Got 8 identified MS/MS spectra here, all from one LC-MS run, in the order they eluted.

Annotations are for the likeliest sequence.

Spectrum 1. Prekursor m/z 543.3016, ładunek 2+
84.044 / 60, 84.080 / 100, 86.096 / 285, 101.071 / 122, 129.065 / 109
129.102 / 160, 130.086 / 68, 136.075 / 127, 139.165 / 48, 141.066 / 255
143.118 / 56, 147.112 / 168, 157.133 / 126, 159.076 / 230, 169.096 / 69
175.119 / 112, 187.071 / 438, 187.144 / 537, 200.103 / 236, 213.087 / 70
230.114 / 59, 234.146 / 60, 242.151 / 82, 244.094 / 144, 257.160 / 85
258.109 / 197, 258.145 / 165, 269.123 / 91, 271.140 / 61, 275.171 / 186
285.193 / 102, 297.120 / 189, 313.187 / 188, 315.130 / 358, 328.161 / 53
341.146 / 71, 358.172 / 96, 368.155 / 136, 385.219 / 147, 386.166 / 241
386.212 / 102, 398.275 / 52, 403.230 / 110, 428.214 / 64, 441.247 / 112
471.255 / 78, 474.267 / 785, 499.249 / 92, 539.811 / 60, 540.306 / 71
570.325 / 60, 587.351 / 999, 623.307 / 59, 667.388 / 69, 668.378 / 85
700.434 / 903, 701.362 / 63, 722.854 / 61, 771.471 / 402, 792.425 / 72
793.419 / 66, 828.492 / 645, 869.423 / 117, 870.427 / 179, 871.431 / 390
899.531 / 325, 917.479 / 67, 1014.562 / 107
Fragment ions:
m/z 147.112: y(1)
m/z 403.230: y(4)
m/z 474.267: y(5)
m/z 587.351: y(6)
m/z 828.492: y(9)
m/z 899.531: y(10)
m/z 187.071: b(2)
m/z 258.109: b(3)
m/z 428.214: b(5)
m/z 499.249: b(6)
m/z 129.102: y(1)-H2O
m/z 130.086: y(1)-NH3
m/z 385.219: y(4)-H2O
m/z 570.325: y(6)-NH3
m/z 159.076: a(2)
m/z 230.114: a(3)
m/z 471.255: a(6)
m/z 242.151: internal AAV
m/z 313.187: internal AAAV
m/z 328.161: internal ANAA
m/z 84.080: imm(K-NH3)
m/z 86.096: imm(L/I)
Potential peptides:
1. DAAAVALANAAK, almost certain
Taxon: Toxoplasma gondii; Order not shown by the fragments: D1-A2, A4-V5, N9-A11

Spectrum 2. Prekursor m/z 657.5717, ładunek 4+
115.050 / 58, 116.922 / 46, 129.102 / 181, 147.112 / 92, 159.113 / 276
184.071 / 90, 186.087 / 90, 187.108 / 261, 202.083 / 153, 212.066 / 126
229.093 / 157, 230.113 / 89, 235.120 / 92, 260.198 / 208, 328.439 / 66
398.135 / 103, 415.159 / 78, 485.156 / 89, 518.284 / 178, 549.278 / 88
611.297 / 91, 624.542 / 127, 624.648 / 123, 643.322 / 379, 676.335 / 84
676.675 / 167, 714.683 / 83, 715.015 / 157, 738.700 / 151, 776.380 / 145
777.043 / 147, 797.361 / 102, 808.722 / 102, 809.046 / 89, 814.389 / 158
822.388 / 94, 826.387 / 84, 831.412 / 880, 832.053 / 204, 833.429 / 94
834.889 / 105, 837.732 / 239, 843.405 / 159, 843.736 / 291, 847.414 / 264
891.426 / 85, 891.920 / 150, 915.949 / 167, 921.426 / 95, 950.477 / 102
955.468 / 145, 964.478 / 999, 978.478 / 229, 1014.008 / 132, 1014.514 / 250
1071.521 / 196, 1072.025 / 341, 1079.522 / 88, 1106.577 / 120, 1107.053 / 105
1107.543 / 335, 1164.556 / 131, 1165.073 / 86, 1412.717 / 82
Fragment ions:
m/z 147.112: y(1)
m/z 260.198: y(2)
m/z 518.284: y(4)
m/z 831.412: y(7)
m/z 978.478: y(8)
m/z 1106.577: y(9)
m/z 611.297: y(10)^2
m/z 847.414: y(14)^2
m/z 915.949: y(15)^2
m/z 964.478: y(16)^2
m/z 643.322: y(16)^3
m/z 1014.008: y(17)^2
m/z 676.335: y(17)^3
m/z 1071.521: y(18)^2
m/z 714.683: y(18)^3
m/z 1107.053: y(19)^2
m/z 776.380: y(20)^3
m/z 814.389: y(21)^3
m/z 843.405: y(22)^3
m/z 187.108: b(2)
m/z 129.102: y(1)-H2O
m/z 955.468: y(16)-H2O^2
m/z 159.113: a(2)
m/z 184.071: internal SN-H2O
m/z 186.087: internal NA
m/z 202.083: internal SN
m/z 229.093: internal NN
m/z 235.120: internal PH
m/z 415.159: internal NNAD
m/z 676.675: y(17)^3+i
m/z 715.015: y(18)^3+i
m/z 843.736: y(22)^3+i
m/z 1014.514: y(17)^2+i
m/z 1072.025: y(18)^2+i
Potential peptides:
1. VSNNADVPHSQEKDKFPTDEELK, almost certain
Taxon: Toxoplasma gondii; Order not shown by the fragments: S10-K13, P17-D19

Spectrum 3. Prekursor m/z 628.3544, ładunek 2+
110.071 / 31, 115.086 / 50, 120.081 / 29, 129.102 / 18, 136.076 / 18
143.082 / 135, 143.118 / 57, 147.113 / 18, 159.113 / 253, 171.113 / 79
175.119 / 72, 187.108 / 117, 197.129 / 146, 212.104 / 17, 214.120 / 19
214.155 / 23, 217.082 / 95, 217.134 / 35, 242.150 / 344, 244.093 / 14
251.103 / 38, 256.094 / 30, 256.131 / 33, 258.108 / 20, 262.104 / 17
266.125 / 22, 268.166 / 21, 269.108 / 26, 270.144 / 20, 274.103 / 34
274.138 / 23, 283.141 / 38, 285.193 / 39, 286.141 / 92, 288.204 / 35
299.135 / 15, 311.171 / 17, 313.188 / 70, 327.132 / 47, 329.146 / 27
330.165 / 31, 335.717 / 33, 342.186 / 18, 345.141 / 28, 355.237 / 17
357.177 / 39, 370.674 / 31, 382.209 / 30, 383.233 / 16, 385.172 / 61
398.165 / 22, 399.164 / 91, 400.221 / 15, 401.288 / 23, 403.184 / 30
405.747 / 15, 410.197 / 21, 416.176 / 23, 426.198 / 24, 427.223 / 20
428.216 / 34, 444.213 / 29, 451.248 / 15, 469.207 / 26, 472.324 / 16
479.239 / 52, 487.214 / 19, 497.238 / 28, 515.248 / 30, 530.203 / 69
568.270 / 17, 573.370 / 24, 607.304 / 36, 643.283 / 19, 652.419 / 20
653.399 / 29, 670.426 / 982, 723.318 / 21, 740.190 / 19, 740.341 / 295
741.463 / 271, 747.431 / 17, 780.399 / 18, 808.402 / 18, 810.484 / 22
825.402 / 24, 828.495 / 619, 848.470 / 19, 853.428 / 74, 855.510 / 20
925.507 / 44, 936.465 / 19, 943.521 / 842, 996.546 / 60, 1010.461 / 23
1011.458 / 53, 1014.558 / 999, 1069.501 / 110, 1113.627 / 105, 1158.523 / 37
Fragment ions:
m/z 175.119: y(1)
m/z 288.204: y(2)
m/z 401.288: y(3)
m/z 472.324: y(4)
m/z 573.370: y(5)
m/z 670.426: y(6)
m/z 335.717: y(6)^2
m/z 741.463: y(7)
m/z 828.495: y(8)
m/z 943.521: y(9)
m/z 1014.558: y(10)
m/z 1113.627: y(11)
m/z 143.082: b(2)
m/z 242.150: b(3)
m/z 313.188: b(4)
m/z 428.216: b(5)
m/z 515.248: b(6)
m/z 652.419: y(6)-H2O
m/z 653.399: y(6)-NH3
m/z 810.484: y(8)-H2O
m/z 405.747: y(8)-H2O^2
m/z 925.507: y(9)-H2O
m/z 996.546: y(10)-H2O
m/z 497.238: b(6)-H2O
m/z 568.270: b(7)-H2O
m/z 115.086: a(2)
m/z 214.155: a(3)
m/z 285.193: a(4)
m/z 400.221: a(5)
m/z 143.118: internal AV-CO
m/z 171.113: internal AV
m/z 256.094: internal ADS-H2O
m/z 256.131: internal SAP
m/z 270.144: internal APT
m/z 274.103: internal ADS
m/z 286.141: internal VAD
m/z 345.141: internal ADSA
m/z 357.177: internal AVAD
m/z 383.233: internal PTAL
Potential peptides:
1. AAVADSAPTALLR, almost certain
Taxon: Toxoplasma gondii; Order not shown by the fragments: none

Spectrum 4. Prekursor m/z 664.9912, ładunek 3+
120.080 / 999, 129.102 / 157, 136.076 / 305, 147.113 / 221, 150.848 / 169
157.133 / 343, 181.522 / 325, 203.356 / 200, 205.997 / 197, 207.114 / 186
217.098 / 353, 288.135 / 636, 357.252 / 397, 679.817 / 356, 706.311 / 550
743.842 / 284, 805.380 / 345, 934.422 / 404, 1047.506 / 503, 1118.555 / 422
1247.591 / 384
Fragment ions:
m/z 706.311: y(5)
m/z 805.380: y(6)
m/z 934.422: y(7)
m/z 1047.506: y(8)
m/z 1118.555: y(9)
m/z 1247.591: y(10)
m/z 679.817: y(11)-NH3^2
m/z 743.842: y(12)-NH3^2
m/z 217.098: b(2)-H2O
m/z 288.135: b(3)-H2O
m/z 207.114: a(2)
m/z 120.080: imm(F)
m/z 136.076: imm(Y)
Potential peptides:
1. FSALAQQEALEVHAC[+57.0215]YR, highly likely
Taxon: Toxoplasma gondii; Order not shown by the fragments: F1-Q7, H13-R17

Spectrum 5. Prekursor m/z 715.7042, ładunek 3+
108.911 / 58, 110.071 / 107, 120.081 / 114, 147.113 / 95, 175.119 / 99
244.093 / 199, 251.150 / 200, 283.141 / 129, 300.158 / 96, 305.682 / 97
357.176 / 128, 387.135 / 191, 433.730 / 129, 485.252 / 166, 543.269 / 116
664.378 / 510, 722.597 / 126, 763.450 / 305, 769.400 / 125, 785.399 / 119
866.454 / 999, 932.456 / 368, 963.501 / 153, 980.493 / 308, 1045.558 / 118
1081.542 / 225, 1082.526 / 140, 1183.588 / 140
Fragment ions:
m/z 175.119: y(1)
m/z 485.252: y(3)
m/z 769.400: y(6)
m/z 866.454: y(7)
m/z 433.730: y(7)^2
m/z 980.493: y(8)
m/z 1081.542: y(9)
m/z 251.150: b(2)
m/z 664.378: b(7)
m/z 763.450: b(8)
m/z 283.141: internal PNA
m/z 300.158: internal AVE
m/z 110.071: imm(H)
m/z 120.081: imm(F)
Potential peptides:
1. LHGATLAVEATTNPNAVFYR, highly likely
Taxon: Toxoplasma gondii; Order not shown by the fragments: L1-H2, G3-A7, E9-T11, N15-V17, F18-Y19

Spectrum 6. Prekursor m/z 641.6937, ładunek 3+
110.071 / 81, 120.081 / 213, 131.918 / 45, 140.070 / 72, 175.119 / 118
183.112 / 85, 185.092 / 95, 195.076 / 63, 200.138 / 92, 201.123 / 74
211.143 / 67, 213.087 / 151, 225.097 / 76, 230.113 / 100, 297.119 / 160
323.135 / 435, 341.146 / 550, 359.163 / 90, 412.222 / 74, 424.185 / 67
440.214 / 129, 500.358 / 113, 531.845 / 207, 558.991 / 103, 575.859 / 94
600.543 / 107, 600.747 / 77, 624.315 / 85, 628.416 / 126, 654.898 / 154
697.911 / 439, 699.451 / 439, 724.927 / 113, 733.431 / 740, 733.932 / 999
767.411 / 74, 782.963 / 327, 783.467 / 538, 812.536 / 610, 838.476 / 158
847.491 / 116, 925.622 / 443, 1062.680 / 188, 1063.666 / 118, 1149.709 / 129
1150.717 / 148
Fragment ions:
m/z 175.119: y(1)
m/z 500.358: y(4)
m/z 628.416: y(5)
m/z 699.451: y(6)
m/z 812.536: y(7)
m/z 925.622: y(8)
m/z 1062.680: y(9)
m/z 531.845: y(9)^2
m/z 1149.709: y(10)
m/z 697.911: y(13)^2
m/z 733.431: y(14)^2
m/z 782.963: y(15)^2
m/z 838.476: y(16)-NH3^2
m/z 213.087: b(2)-H2O
m/z 341.146: b(3)-H2O
m/z 440.214: b(4)-H2O
m/z 225.097: internal SH
m/z 230.113: internal TQ
m/z 110.071: imm(H)
m/z 733.932: y(14)^2+i
m/z 783.467: y(15)^2+i
m/z 1150.717: y(10)+i
Potential peptides:
1. ETQVASSASHLLAQLLVR, almost certain
Taxon: Toxoplasma gondii; Order not shown by the fragments: E1-Q3, S6-A8, L15-V17

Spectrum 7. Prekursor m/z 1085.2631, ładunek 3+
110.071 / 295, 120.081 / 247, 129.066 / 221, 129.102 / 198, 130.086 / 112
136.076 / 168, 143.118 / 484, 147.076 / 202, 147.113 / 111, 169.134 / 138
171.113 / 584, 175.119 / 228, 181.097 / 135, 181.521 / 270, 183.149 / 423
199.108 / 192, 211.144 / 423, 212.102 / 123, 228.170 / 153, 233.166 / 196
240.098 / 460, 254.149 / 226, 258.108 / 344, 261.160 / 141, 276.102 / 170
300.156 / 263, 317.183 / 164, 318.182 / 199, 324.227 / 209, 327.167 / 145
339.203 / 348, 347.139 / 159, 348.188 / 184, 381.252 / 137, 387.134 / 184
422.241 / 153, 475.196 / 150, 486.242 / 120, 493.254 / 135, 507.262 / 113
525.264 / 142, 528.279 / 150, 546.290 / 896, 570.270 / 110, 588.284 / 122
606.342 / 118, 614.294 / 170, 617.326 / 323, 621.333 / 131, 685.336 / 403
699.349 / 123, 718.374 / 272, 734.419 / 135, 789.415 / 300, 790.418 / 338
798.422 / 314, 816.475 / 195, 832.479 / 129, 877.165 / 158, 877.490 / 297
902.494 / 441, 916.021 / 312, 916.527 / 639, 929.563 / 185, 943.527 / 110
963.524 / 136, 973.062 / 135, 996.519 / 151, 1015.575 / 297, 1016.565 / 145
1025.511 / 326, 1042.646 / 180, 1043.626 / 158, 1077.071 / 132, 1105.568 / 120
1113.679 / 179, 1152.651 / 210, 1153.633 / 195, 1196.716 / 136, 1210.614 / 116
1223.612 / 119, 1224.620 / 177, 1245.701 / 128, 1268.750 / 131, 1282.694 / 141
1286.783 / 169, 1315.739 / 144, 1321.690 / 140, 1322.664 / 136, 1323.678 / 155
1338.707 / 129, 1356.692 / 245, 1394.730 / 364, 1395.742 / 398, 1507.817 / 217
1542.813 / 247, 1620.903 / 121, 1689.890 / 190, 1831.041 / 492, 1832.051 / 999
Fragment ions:
m/z 147.113: y(1)
m/z 348.188: y(4)
m/z 546.290: y(6)
m/z 617.326: y(7)
m/z 718.374: y(8)
m/z 789.415: y(9)
m/z 902.494: y(10)
m/z 1015.575: y(11)
m/z 1152.651: y(12)
m/z 1394.730: y(15)
m/z 1507.817: y(16)
m/z 1620.903: y(17)
m/z 1831.041: y(19)
m/z 916.021: y(19)^2
m/z 171.113: b(2)
m/z 300.156: b(3)
m/z 525.264: b(5)
m/z 129.102: y(1)-H2O
m/z 130.086: y(1)-NH3
m/z 528.279: y(6)-H2O
m/z 507.262: b(5)-H2O
m/z 143.118: a(2)
m/z 324.227: internal IPL
m/z 327.167: internal QPT
m/z 339.203: internal PIQ
m/z 347.139: internal M[+15.9949]QA
m/z 475.196: internal QM[+15.9949]QA
m/z 486.242: internal PIQM[+15.9949]
m/z 614.294: internal PIQM[+15.9949]Q
m/z 685.336: internal PIQM[+15.9949]QA
m/z 110.071: imm(H)
m/z 916.527: y(19)^2+i
m/z 1395.742: y(15)+i
m/z 1832.051: y(19)+i
Potential peptides:
1. GIEQPTPIQM[+15.9949]QAIPLLLGGQHLLATAPTGSGK, almost certain
Taxon: Toxoplasma gondii; Order not shown by the fragments: G1-I2, Q4-P5, T6-I13, P14-L15, G18-Q20, P27-T28, G29-G31

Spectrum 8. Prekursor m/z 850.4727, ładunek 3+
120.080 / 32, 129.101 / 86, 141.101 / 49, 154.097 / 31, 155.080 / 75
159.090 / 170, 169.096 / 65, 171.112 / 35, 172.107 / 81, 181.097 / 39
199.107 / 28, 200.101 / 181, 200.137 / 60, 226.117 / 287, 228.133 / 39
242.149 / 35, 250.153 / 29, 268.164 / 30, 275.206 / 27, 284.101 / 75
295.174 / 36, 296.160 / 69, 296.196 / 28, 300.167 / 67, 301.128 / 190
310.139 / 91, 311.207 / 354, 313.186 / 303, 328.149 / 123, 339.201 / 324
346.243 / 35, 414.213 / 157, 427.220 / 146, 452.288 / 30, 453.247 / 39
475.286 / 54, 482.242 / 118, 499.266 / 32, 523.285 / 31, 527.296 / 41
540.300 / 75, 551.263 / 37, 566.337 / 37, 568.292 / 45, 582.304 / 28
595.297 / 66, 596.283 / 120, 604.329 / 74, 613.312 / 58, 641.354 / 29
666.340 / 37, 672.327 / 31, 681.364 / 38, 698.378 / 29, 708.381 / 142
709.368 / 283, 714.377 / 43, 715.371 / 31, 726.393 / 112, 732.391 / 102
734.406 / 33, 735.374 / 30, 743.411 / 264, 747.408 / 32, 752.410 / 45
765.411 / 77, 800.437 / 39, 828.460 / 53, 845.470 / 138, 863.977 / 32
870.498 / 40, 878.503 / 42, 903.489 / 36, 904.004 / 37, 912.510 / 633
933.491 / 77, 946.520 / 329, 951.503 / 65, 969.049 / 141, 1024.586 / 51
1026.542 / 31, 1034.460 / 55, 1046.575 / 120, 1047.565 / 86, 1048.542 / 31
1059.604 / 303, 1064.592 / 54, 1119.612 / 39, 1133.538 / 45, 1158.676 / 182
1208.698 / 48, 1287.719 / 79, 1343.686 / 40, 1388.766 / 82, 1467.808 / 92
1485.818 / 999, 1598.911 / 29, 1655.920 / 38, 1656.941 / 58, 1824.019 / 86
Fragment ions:
m/z 275.206: y(2)
m/z 346.243: y(3)
m/z 475.286: y(4)
m/z 604.329: y(5)
m/z 732.391: y(6)
m/z 845.470: y(7)
m/z 946.520: y(8)
m/z 1059.604: y(9)
m/z 1158.676: y(10)
m/z 1287.719: y(11)
m/z 1388.766: y(12)
m/z 1485.818: y(13)
m/z 743.411: y(13)^2
m/z 1598.911: y(14)
m/z 1655.920: y(15)
m/z 828.460: y(15)^2
m/z 863.977: y(16)^2
m/z 1824.019: y(17)
m/z 912.510: y(17)^2
m/z 969.049: y(18)^2
m/z 200.101: b(2)
m/z 313.186: b(3)
m/z 499.266: b(4)
m/z 613.312: b(5)
m/z 726.393: b(6)
m/z 951.503: b(9)
m/z 1064.592: b(10)
m/z 129.101: y(1)-H2O
m/z 714.377: y(6)-H2O
m/z 715.371: y(6)-NH3
m/z 1467.808: y(13)-H2O
m/z 734.406: y(13)-H2O^2
m/z 903.489: y(17)-H2O^2
m/z 904.004: y(17)-NH3^2
m/z 295.174: b(3)-H2O
m/z 296.160: b(3)-NH3
m/z 482.242: b(4)-NH3
m/z 595.297: b(5)-H2O
m/z 596.283: b(5)-NH3
m/z 708.381: b(6)-H2O
m/z 709.368: b(6)-NH3
m/z 933.491: b(9)-H2O
m/z 1046.575: b(10)-H2O
m/z 1047.565: b(10)-NH3
m/z 172.107: a(2)
m/z 141.101: internal PA-CO
m/z 169.096: internal PA
m/z 171.112: internal GL
m/z 181.097: internal PT-H2O
m/z 199.107: internal PT
m/z 200.137: internal AK
m/z 226.117: internal PAG
m/z 228.133: internal NL
m/z 242.149: internal LQ
m/z 268.164: internal GLP
m/z 301.128: internal WN
m/z 310.139: internal PTE-H2O
m/z 328.149: internal PTE
m/z 339.201: internal LPAG
m/z 414.213: internal LWN
m/z 427.220: internal PTEV
m/z 527.296: internal LWNL
m/z 540.300: internal PTEVI
m/z 641.354: internal PTEVIT
m/z 159.090: imm(W)
Potential peptides:
1. QALWNLPAGLPTEVITLQEEAKK, almost certain
Taxon: Toxoplasma gondii; Order not shown by the fragments: Q1-A2

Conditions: Species sampled: Toxoplasma gondii ME49. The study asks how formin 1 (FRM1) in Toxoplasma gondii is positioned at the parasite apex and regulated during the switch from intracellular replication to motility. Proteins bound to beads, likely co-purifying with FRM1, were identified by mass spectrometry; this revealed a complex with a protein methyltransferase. Conditions of this sample: strain: ME49; extract: in-gel tryptic digest. Protease for the digest: trypsin. Tandem mass spectra were obtained on Orbitrap Eclipse.